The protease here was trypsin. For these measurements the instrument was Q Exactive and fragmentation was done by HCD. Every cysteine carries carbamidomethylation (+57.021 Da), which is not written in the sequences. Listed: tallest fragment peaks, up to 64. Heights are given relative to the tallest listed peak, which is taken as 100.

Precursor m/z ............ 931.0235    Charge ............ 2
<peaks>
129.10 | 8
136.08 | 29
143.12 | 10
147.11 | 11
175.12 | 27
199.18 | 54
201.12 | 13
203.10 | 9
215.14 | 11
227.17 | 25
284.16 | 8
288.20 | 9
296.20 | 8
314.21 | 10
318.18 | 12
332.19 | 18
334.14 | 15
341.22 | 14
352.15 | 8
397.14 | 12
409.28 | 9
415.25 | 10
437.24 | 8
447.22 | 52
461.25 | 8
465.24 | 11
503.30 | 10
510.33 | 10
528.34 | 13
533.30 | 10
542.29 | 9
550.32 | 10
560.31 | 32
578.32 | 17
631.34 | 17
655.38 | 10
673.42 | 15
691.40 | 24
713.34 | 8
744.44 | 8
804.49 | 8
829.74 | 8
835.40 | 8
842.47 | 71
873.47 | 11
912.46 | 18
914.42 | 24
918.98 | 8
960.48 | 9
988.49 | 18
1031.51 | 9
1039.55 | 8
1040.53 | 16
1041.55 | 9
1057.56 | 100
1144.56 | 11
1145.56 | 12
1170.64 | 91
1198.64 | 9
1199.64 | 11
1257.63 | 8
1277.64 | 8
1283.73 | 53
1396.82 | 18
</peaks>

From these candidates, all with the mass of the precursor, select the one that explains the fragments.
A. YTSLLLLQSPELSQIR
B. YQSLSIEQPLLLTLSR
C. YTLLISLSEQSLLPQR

Select A (YTSLLLLQSPELSQIR).

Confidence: almost certain, 99%
Fragment annotation: 175.12 = y1; 288.20 = y2; 503.30 = y4; 842.47 = y7; 1057.56 = y9; 1170.64 = y10; 1283.73 = y11; 1396.82 = y12; 352.15 = b3; 465.24 = b4; 578.32 = b5; 691.40 = b6; 804.49 = b7; 1039.55 = y9-H2O; 1040.53 = y9-NH3; 334.14 = b3-H2O; 447.22 = b4-H2O; 560.31 = b5-H2O; 437.24 = a4; 550.32 = a5; 199.18 = int. LL-CO; 201.12 = int. SL; 227.17 = int. LL; 296.20 = int. SLL-H2O; 314.21 = int. SLL; 415.25 = int. TSLL; 136.08 = immonium Y